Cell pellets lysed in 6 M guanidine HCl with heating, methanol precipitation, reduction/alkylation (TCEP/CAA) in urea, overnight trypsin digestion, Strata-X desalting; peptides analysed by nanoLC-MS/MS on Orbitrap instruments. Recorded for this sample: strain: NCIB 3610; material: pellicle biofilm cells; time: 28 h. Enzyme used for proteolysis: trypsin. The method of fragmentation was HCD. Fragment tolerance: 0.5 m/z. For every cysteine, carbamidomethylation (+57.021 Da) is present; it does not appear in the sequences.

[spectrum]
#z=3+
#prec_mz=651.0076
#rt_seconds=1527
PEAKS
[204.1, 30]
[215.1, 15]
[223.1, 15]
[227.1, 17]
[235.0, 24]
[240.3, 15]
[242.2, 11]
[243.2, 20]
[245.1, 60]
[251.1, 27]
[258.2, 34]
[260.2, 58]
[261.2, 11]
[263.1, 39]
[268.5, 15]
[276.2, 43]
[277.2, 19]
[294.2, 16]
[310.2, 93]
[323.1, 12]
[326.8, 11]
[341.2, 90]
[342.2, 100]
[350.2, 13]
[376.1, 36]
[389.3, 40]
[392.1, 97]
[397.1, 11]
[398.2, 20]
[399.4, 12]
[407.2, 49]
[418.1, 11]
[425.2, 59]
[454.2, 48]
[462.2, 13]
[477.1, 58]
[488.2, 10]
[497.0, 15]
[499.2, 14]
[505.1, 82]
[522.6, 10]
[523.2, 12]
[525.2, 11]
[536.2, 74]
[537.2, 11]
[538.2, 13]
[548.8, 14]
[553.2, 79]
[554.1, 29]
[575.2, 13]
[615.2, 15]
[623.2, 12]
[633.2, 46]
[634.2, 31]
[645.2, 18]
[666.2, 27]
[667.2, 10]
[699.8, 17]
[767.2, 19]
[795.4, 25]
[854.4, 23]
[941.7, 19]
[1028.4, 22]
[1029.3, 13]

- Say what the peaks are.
  204.1  y2 +GK
341.2  y3 +H
454.2  y4 +I
326.8  y6(2+) +VV
767.2  y7 +D
854.4  y8 +S
1028.4  y10 +SS
260.2  b2 +KM
666.2  b6
795.4  b7 +E
323.1  y3-18
398.2  b4-18 or b7(2+)
462.2  b8(2+) or y9-18(2+)
553.2  y5 or b5
699.8  b13(2+) or y13(2+)
645.2  parent-18(3+)
667.2  b6 isotope
1029.3  y10 isotope

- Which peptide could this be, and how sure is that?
  KMGVHIEQSSSDVVIHGK
Chance of being right: 0.99

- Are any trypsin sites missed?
  1 left uncut: after K1.

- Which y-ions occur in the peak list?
  y2, y3, y4, y6, y7, y8 and y10.